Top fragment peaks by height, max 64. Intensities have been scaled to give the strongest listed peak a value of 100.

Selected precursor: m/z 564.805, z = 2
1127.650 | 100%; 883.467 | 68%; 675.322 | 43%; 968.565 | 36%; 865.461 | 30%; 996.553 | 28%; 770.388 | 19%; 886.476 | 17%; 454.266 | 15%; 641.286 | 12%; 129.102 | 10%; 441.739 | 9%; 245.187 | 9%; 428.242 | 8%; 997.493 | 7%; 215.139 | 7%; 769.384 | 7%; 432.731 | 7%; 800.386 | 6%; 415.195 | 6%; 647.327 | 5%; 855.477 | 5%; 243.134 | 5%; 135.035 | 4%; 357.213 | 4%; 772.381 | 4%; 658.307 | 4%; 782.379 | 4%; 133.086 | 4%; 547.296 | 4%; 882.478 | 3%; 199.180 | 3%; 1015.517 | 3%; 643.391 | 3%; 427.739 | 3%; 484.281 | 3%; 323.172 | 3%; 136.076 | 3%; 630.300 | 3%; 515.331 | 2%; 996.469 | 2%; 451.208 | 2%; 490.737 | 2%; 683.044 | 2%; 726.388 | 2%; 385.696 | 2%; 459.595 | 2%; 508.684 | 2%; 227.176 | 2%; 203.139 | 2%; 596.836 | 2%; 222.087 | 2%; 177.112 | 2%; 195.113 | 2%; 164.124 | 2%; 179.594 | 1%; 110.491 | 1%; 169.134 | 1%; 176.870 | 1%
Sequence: LEENQRNLL
Reliability: 90%
Elemental formula: C47H81N15O17
Calculated mass: 1127.5935 Da
Intensity explained: 13%
Cleavages seen: 6 of 8
Protein match: Neurofibromin (NF1, P21359)
Species: Homo sapiens
Order not shown by the fragments: E3-N4
Explained peaks:
ion	m/z
a2	215.14
y2-H2O	227.18
b2	243.13
y2	245.19
b6(2+)	385.70
y4	515.33
y5	643.39
b6	770.39
y7	886.48
y8	1015.52

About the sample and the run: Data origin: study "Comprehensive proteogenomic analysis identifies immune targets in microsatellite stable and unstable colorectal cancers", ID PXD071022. Sample organism: Homo sapiens. Recorded for this sample: material: primary tumor tissue (colon); clinical group: colorectal adenocarcinoma; extract: HLA class I peptides (W6/32 immunoprecipitation). Proteolytic digestion was not part of the sample preparation. Data were collected on Orbitrap Ascend.